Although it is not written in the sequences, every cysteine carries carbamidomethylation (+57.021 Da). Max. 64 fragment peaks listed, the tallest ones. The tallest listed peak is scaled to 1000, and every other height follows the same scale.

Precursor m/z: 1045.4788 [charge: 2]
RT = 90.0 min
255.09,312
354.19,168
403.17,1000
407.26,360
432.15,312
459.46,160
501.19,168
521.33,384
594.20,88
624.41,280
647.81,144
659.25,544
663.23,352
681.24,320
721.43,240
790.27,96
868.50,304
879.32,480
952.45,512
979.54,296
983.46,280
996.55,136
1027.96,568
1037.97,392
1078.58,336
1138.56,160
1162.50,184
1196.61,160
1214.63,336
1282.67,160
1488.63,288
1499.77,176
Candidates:
* [Acetyl]-M[Oxidation]ECLSEANTQFSLNLFK | 90%
Modifications: acetylation on the N-terminus and oxidation on M1; Calculated monoisotopic mass: 2088.9496 Da; Intensity explained: 32%; Bond coverage: 6 of 16; Order taken from the database: M1-E6, N8-T9, S12-N14, L15-K17
Identified fragments:
y3 407.26
y6 721.43
y7 868.50
y8 996.55
y11 1282.67
b7 879.32
y8-17 979.54
b6-18 790.27
int. ECL 403.17

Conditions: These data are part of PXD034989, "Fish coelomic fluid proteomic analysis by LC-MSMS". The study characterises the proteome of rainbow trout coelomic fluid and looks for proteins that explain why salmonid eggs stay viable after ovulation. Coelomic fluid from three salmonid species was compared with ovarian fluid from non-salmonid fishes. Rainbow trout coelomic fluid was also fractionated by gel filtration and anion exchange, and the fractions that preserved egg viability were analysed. Digestion enzyme: trypsin. Spectrometer: timsTOF Pro.